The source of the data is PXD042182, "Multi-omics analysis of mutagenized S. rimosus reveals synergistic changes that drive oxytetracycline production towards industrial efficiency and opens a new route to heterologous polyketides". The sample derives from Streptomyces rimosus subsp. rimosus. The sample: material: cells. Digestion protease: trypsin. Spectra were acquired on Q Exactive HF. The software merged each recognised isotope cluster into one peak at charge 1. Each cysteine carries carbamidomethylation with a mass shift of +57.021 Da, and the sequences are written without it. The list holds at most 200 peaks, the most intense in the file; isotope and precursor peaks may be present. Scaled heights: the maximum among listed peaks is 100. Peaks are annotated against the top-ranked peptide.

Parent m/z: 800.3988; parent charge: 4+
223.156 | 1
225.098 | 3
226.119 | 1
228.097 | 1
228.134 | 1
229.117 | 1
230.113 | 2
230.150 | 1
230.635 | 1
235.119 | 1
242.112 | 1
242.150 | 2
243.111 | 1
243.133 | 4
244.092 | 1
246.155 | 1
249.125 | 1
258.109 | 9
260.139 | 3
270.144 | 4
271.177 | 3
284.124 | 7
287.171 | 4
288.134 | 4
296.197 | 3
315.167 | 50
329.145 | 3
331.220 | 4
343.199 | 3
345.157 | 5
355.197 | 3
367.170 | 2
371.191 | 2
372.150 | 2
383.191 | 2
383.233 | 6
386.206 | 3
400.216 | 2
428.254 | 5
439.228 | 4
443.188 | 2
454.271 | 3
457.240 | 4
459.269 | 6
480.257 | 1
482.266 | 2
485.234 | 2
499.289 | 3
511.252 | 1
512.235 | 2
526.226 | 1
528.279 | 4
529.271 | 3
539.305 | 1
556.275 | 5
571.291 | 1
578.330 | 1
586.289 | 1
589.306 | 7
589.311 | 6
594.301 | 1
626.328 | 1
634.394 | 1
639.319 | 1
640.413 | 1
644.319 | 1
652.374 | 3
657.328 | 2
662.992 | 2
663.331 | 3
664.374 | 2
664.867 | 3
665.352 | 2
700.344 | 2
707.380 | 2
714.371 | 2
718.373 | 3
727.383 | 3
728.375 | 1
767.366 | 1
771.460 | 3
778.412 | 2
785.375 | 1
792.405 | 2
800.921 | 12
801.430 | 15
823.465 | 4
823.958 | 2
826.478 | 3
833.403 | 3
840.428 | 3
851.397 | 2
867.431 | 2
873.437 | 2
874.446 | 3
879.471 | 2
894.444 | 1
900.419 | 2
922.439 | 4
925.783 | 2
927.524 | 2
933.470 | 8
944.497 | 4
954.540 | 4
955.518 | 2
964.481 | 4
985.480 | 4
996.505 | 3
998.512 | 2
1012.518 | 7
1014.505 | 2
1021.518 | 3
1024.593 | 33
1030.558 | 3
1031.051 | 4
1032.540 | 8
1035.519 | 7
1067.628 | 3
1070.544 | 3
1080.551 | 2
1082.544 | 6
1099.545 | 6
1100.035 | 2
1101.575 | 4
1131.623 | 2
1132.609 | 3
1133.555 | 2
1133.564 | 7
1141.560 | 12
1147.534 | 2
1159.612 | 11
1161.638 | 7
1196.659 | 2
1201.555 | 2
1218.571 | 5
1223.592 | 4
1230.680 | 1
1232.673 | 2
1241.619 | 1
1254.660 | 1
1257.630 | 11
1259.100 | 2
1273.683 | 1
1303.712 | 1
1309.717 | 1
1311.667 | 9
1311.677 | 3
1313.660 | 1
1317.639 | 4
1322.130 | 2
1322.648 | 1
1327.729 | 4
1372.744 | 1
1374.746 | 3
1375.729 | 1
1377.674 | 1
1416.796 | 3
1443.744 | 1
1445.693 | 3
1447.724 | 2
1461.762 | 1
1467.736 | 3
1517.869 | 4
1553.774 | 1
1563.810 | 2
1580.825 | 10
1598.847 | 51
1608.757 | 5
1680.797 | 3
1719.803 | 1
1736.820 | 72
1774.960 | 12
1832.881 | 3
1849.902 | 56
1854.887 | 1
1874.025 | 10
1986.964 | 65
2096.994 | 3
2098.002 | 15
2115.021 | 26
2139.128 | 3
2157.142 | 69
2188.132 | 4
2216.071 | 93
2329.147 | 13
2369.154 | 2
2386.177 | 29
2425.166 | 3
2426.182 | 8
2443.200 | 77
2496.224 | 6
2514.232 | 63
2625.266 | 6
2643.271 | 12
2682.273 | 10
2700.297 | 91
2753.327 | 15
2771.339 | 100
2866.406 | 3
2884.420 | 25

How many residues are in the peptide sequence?
Its length is 30 residues.

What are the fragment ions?
331.22: y2 | 230.64: y3^2+ | 589.31: y4 | 1147.53: y9 | 1218.57: y10 | 1317.64: y11 | 1445.69: y12 | 1608.76: y13 | 1736.82: y15 | 1849.90: y16 | 1986.96: y17 | 662.99: y17^3+ | 2115.02: y18 | 2216.07: y19 | 2329.15: y20 | 2386.18: y21 | 2443.20: y22 | 2514.23: y23 | 1257.63: y23^2+ | 2643.27: y24 | 1322.13: y24^2+ | 2700.30: y25 | 2771.34: y26 | 2884.42: y27 | 315.17: b3 | 428.25: b4 | 499.29: b5 | 571.29: y4-H2O | 900.42: y7-NH3 | 1201.56: y10-NH3 | 1719.80: y15-NH3 | 1832.88: y16-NH3 | 985.48: y17-NH3^2+ | 2096.99: y18-H2O | 2098.00: y18-NH3 | 2369.15: y21-NH3 | 2425.17: y22-H2O | 2426.18: y22-NH3 | 2496.22: y23-H2O | 2625.27: y24-H2O | 2682.27: y25-H2O | 2753.33: y26-H2O | 2866.41: y27-H2O | 287.17: a3 | 228.13: int. QV | 229.12: int. EV | 230.11: int. TQ | 242.15: int. IAG | 258.11: int. AGE | 329.15: int. VND | 343.20: int. ITQ | 367.17: int. TQH | 371.19: int. IAGE | 480.26: int. ITQH | 663.33: y17^3+ isotope

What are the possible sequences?
#1 TNVIAGEAGGITQHIGAYQVATEVNDEERR | very high, 99%

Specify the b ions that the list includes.
b3, b4 and b5.

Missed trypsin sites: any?
Missed after R29; count 1.